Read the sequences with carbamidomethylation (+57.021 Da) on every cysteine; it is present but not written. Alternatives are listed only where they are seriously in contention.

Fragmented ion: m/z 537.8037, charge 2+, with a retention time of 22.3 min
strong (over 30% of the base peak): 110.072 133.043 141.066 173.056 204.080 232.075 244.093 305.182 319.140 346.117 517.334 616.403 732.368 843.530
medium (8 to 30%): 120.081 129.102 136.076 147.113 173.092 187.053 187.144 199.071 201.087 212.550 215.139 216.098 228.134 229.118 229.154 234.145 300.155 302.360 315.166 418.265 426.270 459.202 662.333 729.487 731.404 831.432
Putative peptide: CANIVVIASK
Match confidence: almost certain, 99%
Precursor neutral mass: 1073.593 Da
Peaks accounted for:
- y1, 147.113
- y2, 234.145
- y3, 305.182
- y4, 418.265
- y5, 517.334
- y6, 616.403
- y7, 729.487
- y8, 843.530
- b2, 232.075
- b3, 346.117
- b4, 459.202
- y1-H2O, 129.102
- a1, 133.043
- a2, 204.080
- int. NI, 228.134
- int. NIVV, 426.270

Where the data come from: This sample is of Legionella pneumophila origin. Protease used: trypsin. Instrument used: Q Exactive. Fragmentation used: HCD.